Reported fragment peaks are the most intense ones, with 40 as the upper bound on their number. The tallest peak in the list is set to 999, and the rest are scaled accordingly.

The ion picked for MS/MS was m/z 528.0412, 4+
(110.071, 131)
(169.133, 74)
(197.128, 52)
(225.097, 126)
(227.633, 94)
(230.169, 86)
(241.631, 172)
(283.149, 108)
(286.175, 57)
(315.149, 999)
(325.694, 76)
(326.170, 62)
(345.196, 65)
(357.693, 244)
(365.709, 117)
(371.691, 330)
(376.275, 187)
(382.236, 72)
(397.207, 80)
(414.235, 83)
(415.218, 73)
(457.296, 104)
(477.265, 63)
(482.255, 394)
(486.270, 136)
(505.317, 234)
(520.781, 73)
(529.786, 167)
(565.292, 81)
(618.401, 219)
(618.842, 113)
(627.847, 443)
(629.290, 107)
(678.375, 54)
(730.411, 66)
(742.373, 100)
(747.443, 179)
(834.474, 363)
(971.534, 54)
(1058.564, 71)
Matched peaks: 376.275 y(1)+ +K[TMT6plex] | 505.317 y(2)+ +E | 618.401 y(3)+ +L | 747.443 y(4)+ +E | 834.474 y(5)+ +S | 971.534 y(6)+ +H | 486.270 y(6)++ | 1058.564 y(7)+ +S | 529.786 y(7)++ | 627.847 y(9)++ +PV | 345.196 b(1)+ +[TMT6plex]-D | 482.255 b(2)+ +H | 241.631 b(2)++ | 629.290 b(3)+ +M[Oxidation] | 315.149 b(3)++ | 742.373 b(4)+ +L | 371.691 b(4)++ | 730.411 y(4)-NH3+ | 365.709 y(4)-NH3++ | 477.265 y(6)-H2O++ | 520.781 y(7)-H2O++ | 618.842 y(9)-H2O++ | 565.292 b(3)-CH4SO+ | 678.375 b(4)-CH4SO+ | 169.133 PV-CO internal | 197.128 PV internal | 225.097 SH internal | 110.071 imm. H | 230.169 cleaved tag
Peptide: [TMT6plex]-DHM[Oxidation]LIPVSHSELEK[TMT6plex] (firm)
Modified residues: a TMT 6/10/11-plex tag on the N-terminus, oxidation on M3 and a TMT 6/10/11-plex tag on K14
Calculated mass: 2108.1342 Da
Explained intensity: 83%
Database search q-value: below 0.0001

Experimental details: The analysed material came from Felis catus. Sample details: material: kidney cortex. Proteins were subjected to digestion with trypsin. Tandem mass spectra were obtained on Orbitrap Fusion Lumos.